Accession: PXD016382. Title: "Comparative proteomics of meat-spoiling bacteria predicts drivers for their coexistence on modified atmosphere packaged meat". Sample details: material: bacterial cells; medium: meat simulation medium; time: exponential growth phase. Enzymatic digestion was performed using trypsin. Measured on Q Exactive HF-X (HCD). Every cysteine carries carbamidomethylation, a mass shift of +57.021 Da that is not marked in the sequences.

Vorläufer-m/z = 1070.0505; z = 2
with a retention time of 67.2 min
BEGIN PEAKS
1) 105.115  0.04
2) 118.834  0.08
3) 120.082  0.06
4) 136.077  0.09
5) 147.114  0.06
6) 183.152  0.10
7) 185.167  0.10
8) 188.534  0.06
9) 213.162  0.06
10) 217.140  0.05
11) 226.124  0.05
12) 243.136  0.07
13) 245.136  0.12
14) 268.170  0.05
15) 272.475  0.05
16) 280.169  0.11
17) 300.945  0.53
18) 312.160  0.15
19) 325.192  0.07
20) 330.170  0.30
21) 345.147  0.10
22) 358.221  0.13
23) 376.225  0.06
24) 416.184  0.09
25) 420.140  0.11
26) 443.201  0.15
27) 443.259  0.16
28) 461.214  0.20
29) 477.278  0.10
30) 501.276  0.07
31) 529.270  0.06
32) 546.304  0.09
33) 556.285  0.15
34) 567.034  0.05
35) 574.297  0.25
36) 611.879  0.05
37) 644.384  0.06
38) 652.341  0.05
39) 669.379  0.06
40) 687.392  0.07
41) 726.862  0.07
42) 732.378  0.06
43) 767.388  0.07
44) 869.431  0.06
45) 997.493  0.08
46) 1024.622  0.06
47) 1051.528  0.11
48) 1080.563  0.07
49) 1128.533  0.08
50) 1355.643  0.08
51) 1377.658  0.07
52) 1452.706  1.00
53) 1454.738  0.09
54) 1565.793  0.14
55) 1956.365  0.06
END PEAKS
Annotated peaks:
147.114: y1
652.341: y6
1128.533: y10
1355.643: y12
1452.706: y13
726.862: y13++
1565.793: y14
330.170: b3
443.259: b4
574.297: b5
312.160: b3-H2O
556.285: b5-H2O
546.304: a5
325.192: internal-PQV
358.221: internal-LML
461.214: internal-SELM
Candidate peptides:
* ISELMLPQVMVMDMTATTK (confidence 0.90)
Calculated monoisotopic mass: 2138.0495 Da | Intensity explained: 47% | Precursor neutral mass: 2138.086 Da | Stretches of unproven order: I1-E3, Q8-V9, M10-D13, M14-T18